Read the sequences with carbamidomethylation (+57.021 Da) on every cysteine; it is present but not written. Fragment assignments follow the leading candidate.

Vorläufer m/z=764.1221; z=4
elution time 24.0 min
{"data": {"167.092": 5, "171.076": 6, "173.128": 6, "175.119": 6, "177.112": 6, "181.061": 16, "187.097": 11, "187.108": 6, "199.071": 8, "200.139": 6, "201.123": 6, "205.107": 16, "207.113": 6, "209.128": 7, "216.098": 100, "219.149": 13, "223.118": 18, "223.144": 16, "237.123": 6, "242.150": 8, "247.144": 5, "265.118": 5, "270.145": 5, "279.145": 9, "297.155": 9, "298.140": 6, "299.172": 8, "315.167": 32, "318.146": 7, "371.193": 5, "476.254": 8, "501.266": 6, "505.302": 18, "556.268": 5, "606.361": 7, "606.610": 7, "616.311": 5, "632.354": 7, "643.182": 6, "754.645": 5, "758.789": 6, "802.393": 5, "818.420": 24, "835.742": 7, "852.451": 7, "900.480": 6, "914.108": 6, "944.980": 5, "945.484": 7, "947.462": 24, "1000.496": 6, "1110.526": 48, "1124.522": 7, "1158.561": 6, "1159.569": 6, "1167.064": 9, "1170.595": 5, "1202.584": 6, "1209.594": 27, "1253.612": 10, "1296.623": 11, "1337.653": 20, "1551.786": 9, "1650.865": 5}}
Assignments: [(476.254, "y4"), (632.354, "y5"), (818.420, "y7"), (947.462, "y8"), (1110.526, "y9"), (1209.594, "y10"), (1337.653, "y11"), (1551.786, "y13"), (1650.865, "y14"), (944.980, "y16 2+"), (1167.064, "y20 2+"), (1202.584, "y21 2+"), (835.742, "y22 3+"), (1296.623, "y23 2+"), (216.098, "b2"), (315.167, "b3"), (1000.496, "y17-NH3 2+"), (1158.561, "y20-NH3 2+"), (199.071, "b2-NH3"), (297.155, "b3-H2O"), (298.140, "b3-NH3"), (173.128, "int TV-CO"), (201.123, "int TV"), (219.149, "int VF-CO"), (242.150, "int IQ"), (247.144, "int VF"), (945.484, "y16 2+ isotope")]
Proposed sequence: SQVFSTASDNQHTVTIQVYEGERPMTK
P(correct): 99%
PTMs: none
Elemental formula: C130H205N37O46S
Intensity explained: 60%
Bond coverage: 16 of 26
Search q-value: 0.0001

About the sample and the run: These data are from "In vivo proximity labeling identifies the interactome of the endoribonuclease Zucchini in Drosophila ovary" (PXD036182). The sample was taken from Drosophila melanogaster. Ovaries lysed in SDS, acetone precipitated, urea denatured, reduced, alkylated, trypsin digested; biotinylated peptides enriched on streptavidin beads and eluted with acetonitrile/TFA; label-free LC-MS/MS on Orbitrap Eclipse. Experimental condition: material: ovary; genotype: transgenic Zucchini-TurboID; treatment: bait: Zucchini-TurboID; extract: streptavidin-enriched biotinylated peptides. The peptides come from proteins digested with trypsin. Instrument used: Orbitrap Eclipse. Fragmentation used: HCD.